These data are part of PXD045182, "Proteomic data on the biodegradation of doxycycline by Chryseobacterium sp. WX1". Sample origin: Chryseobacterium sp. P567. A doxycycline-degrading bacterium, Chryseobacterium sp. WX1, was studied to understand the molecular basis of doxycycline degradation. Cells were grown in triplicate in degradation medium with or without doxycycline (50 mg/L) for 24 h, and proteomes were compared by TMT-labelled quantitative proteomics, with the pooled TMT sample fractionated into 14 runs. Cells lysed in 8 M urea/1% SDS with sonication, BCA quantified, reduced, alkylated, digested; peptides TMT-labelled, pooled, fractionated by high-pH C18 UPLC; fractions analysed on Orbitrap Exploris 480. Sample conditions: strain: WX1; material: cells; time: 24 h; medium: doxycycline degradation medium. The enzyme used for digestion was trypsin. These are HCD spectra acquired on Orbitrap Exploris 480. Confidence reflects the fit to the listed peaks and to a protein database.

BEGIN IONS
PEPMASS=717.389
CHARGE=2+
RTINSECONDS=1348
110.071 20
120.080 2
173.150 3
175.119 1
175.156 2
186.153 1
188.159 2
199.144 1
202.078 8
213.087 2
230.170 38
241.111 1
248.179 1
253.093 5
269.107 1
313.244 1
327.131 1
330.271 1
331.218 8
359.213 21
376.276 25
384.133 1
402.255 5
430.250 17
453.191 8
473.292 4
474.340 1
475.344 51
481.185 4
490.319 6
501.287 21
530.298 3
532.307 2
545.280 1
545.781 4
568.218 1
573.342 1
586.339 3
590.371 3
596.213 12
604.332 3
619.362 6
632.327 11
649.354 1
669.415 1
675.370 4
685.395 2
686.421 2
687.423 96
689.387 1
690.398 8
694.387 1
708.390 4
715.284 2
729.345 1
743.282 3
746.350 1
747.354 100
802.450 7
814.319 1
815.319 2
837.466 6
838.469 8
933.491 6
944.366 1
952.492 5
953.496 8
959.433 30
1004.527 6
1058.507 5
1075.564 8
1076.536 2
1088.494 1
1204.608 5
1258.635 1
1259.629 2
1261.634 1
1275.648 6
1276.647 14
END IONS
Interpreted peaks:
* 376.276 = y1
* 475.344 = y2
* 590.371 = y3
* 687.423 = y4
* 802.450 = y5
* 933.491 = y6
* 1004.527 = y7
* 1075.564 = y8
* 359.213 = b1
* 430.250 = b2
* 501.287 = b3
* 632.327 = b4
* 747.354 = b5
* 959.433 = b7
* 1058.507 = b8
* 573.342 = y3-NH3
* 669.415 = y4-H2O
* 729.345 = b5-H2O
* 331.218 = a1
* 402.255 = a2
* 473.292 = a3
* 604.332 = a4
* 708.390 = parent-H2O^2
* 213.087 = int DP
* 230.170 = whole tag
Peptide call: [+229.1629]-EAAMDPDVK[+229.1629], probability 0.99
Theoretical neutral mass: 1432.7638 Da | Intensity explained: 71% | Cleavages seen: 8 of 8